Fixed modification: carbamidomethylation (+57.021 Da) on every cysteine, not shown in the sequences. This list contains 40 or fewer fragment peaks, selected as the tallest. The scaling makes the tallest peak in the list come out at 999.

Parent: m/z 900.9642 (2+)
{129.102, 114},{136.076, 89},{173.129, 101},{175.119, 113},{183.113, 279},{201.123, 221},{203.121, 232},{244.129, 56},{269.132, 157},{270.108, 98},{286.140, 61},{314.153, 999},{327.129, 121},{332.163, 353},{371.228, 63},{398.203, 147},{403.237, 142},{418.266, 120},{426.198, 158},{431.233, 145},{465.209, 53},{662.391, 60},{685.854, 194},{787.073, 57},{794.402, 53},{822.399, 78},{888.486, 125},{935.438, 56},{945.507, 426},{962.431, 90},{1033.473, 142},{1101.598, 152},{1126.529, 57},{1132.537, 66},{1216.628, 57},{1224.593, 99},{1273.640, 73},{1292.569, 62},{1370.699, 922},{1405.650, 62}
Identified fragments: y4 (418.266), y6 +LM (662.391), y8 +PE (888.486), y9 +G (945.507), y11 +GV (1101.598), y12 +D (1216.628), y13 +G (1273.640), y14 +P (1370.699), y14^2+ (685.854), b2 +VT (201.123), b3 +M (332.163), b4 +V (431.233), y1-18 (129.102), b2-18 (183.113), b3-18 (314.153), a2 (173.129), a4 (403.237), PGD internal (270.108), PGDG internal (327.129), PGDGV internal (426.198)
Shortlist:
1. VTMVPGDGVGPELMTAVK (99%)
Modified residues: none
Calculated mass: 1799.9161 Da
Precursor mass error: -1.3 ppm
Explained intensity: 73%
Bonds covered: 10 of 17
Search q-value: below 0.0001

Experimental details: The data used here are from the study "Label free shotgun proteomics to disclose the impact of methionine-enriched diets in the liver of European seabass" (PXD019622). The sample was sourced from Dicentrarchus labrax. Sample conditions: material: liver; time: 85 days of feeding. enzyme=trypsin. Measured on Q Exactive.